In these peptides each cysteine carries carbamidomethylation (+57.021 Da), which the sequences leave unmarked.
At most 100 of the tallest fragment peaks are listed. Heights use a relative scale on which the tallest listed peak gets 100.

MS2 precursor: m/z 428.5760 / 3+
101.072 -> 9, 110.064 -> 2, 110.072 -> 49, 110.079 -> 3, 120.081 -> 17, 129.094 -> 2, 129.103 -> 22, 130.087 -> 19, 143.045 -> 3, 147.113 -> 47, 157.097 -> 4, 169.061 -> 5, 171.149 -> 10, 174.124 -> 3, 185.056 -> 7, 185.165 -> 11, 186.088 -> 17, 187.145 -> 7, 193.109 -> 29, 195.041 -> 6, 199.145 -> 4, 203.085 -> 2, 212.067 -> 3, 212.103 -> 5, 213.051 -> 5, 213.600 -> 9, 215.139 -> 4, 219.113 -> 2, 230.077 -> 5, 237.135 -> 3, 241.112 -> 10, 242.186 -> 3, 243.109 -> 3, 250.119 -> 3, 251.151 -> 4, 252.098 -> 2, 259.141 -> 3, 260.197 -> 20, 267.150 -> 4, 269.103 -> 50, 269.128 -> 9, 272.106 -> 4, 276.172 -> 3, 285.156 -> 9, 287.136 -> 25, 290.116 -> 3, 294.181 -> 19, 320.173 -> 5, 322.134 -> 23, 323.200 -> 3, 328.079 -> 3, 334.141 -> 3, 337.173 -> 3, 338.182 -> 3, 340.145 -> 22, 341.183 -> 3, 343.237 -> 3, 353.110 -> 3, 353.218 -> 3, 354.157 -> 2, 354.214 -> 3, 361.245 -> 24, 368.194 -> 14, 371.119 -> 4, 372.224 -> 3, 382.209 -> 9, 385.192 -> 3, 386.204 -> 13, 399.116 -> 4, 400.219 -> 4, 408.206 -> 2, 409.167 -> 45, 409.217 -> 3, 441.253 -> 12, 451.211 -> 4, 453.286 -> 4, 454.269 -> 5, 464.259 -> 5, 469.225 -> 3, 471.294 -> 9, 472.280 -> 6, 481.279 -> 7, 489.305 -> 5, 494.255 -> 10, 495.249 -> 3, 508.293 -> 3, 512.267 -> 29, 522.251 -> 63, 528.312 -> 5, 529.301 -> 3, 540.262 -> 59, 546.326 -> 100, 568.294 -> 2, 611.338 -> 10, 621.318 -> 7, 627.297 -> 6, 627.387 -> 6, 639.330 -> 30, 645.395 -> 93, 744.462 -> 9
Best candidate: HMASLVVGQTIK - 99%
Theoretical neutral mass: 1282.7067 Da
Mass error: -0.4 ppm
Intensity explained: 70%
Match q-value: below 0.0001
Taxon: Gibberella zeae
Precursor neutral mass: 1282.706 Da
Stretches of unproven order: H1-A3, S4-L5
Ions assigned:
Q immonium 101.072
H immonium 110.072
y1-H2O 129.103
y1-NH3 130.087
y1 147.113
int(VG) 157.097
int(VV-CO) 171.149
int(GQ) 186.088
int(TI-CO) 187.145
int(VV) 199.145
int(MA) 203.085
int(TI) 215.139
a2 241.112
y2-H2O 242.186
y2 260.197
int(MAS-H2O) 272.106
int(VGQ) 285.156
int(GQT) 287.136
int(MAS) 290.116
b3-H2O 322.134
y6^2+ 323.200
b3 340.145
y3-H2O 343.237
y3 361.245
int(VGQT) 386.204
int(GQTI) 400.219
b4-H2O 409.167
y4-H2O 471.294
y4-NH3 472.280
y4 489.305
a5 512.267
b5-H2O 522.251
y5-H2O 528.312
y5-NH3 529.301
b5 540.262
y5 546.326
a6 611.338
b6-H2O 621.318
y6-H2O 627.387
b6 639.330
y6 645.395
y7 744.462

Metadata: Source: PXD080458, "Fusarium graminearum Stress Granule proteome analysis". Sample source (organism): Fusarium graminearum. Sample details: extract: stress granule-enriched fraction. Cleaved with trypsin. Acquisition was done on Q Exactive.